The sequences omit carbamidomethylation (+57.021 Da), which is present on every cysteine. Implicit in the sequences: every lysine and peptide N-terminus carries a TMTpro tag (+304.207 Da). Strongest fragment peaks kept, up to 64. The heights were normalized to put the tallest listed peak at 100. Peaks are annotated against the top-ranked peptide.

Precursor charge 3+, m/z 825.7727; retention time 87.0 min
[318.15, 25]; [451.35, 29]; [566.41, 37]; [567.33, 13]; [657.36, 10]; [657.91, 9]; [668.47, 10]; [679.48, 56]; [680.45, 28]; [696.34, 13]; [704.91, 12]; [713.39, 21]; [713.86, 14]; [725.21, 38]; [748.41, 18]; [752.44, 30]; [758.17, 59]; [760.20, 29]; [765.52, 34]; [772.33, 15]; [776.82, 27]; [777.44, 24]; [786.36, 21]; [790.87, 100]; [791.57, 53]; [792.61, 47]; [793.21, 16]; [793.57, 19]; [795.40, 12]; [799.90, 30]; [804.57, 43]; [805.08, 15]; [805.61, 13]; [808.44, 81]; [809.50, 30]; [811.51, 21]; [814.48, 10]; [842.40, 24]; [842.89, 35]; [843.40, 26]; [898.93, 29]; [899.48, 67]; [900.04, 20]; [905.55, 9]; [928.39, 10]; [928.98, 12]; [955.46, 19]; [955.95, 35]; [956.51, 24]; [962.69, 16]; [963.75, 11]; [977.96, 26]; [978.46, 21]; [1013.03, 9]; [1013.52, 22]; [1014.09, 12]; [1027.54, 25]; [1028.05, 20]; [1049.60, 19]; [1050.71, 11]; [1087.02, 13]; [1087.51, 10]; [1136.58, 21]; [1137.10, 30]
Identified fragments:
- y3, 679.48
- y2, 566.41
- b11²⁺, 842.89
- b13²⁺, 955.95
- b12²⁺, 898.93
- y1, 451.35
- y3 iso1, 680.45
- y7, 1049.60
- y6, 962.69
- b8²⁺, 713.86
- y2 iso1, 567.33
- y7 iso1, 1050.71
- y6 iso1, 963.75
- b7²⁺, 657.36
- y5, 905.55
- b14²⁺ or y14²⁺, 1013.03
Sequence: M[+15.9949]CWHYNTLSGLILDK (98%)
Mods: oxidation on M1; Calculated mass: 2474.2947 Da; Precursor mass error: +0.6 ppm; Cleavages seen: 8 of 14; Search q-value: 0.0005; Protein match: Amine oxidase (KY5_6313, A0A291QHY4); Location: 68-82; Precursor neutral mass: 2474.296 Da; Order not fixed by the main ion series: M1-T7

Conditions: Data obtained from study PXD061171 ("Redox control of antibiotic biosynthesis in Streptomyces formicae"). The biological source of the sample is Streptomyces formicae. The proteins had been digested by trypsin. The spectra come from Orbitrap Eclipse, and fragmentation was by CID. Expect fragment mass errors of up to 0.5 m/z.